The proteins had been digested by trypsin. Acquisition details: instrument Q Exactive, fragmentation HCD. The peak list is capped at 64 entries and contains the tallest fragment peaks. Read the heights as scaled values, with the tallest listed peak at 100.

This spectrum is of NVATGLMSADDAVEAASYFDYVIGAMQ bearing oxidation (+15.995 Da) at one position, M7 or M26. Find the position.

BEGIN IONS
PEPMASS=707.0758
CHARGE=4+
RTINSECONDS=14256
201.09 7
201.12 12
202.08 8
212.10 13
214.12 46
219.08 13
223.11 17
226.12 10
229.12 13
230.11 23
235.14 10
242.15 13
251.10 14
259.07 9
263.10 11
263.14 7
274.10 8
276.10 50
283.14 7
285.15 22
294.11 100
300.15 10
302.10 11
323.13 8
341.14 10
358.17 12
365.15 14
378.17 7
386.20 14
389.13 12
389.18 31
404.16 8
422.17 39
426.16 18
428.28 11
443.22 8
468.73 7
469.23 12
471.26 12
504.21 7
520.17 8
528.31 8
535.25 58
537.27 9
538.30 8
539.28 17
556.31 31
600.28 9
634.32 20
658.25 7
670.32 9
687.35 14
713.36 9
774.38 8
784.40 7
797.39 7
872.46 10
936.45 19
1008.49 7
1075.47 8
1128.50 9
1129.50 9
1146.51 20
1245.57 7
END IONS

Result: site M26, NVATGLMSADDAVEAASYFDYVIGAM(ox)Q. Putting the modification on M26 matches y2 at 294.11, y4 at 422.17 and y5 at 535.25; putting it on M7 does not.

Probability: 90%
Marked peaks: y2 = 294.11, y3 = 365.15, y4 = 422.17, y5 = 535.25, y6 = 634.32, y7 = 797.39, b2 = 214.12, b3 = 285.15, b4 = 386.20, b5 = 443.22, b6 = 556.31, b7 = 687.35, b8 = 774.38, b11 = 1075.47, b12 = 1146.51, b13 = 1245.57, y2-CH4SO = 230.11, y2-H2O = 276.10, y4-CH4SO = 358.17, y4-H2O = 404.16, y5-CH4SO = 471.26, b6-H2O = 538.30, b6-NH3 = 539.28, b7-NH3 = 670.32, b12-H2O = 1128.50, a6 = 528.31, int EA = 201.09, int VE-CO = 201.12, int MS = 219.08, int SY-CO = 223.11, int VE = 229.12, int YV-CO = 235.14, int IGA = 242.15, int SY = 251.10, int FD = 263.10, int YV = 263.14, int SAD = 274.10, int AVE = 300.15, int ADD = 302.10, int DYV = 378.17, int SADD = 389.13, int GLMS = 389.18, b12-H2O 13C = 1129.50